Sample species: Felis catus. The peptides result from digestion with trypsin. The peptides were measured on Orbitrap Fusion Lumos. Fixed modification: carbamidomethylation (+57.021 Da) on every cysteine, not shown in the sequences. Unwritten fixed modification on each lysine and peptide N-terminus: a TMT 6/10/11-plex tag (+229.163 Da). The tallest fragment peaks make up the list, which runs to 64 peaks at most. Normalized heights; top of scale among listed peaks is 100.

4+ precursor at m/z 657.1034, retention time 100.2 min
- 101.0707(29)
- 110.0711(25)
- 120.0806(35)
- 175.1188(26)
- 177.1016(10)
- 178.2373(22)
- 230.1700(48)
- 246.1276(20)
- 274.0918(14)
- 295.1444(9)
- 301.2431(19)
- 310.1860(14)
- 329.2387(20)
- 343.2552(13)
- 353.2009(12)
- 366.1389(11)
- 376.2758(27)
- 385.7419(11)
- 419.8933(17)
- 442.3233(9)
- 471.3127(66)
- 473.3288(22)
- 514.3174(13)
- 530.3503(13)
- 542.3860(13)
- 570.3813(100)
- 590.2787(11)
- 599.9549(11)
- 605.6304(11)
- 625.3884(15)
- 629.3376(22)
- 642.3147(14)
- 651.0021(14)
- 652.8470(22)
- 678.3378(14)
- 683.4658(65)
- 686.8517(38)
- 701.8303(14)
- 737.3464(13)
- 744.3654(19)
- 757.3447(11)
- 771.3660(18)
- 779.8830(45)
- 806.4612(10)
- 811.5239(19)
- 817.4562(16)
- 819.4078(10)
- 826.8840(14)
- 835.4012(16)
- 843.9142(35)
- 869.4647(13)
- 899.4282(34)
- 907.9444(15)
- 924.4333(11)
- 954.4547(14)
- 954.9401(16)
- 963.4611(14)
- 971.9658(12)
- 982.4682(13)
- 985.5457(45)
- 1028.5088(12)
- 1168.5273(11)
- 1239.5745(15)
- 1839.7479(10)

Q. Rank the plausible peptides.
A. IQVLQQQADDAEERAERLQR
Confidence: 99%
Close rivals: n/a

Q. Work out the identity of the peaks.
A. b3 570.3813, b2 471.3127, b4 683.4658, cleaved tag 230.1700, y13²⁺ 779.8830, y11²⁺ 686.8517, y14²⁺ 843.9142, y15-NH3²⁺ 899.4282, immonium Q 101.0707, y1 175.1188, y10²⁺ 629.3376, prec-NH3⁴⁺ 652.8470, b5 811.5239, y12²⁺ 744.3654, y13-NH3²⁺ 771.3660, y10³⁺ 419.8933, y14-NH3²⁺ 835.4012, y15²⁺ 907.9444, y16-NH3²⁺ 963.4611, y7³⁺ 310.1860, y11-NH3²⁺ 678.3378, a3 542.3860, b1 343.2552, y8³⁺ 353.2009, y17²⁺ 1028.5088, y16²⁺ 971.9658, y15³⁺ 605.6304

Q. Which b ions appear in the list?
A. b1, b2, b3, b4 and b5.

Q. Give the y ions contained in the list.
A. y1, y7, y8, y10, y11, y12, y13, y14, y15, y16 and y17.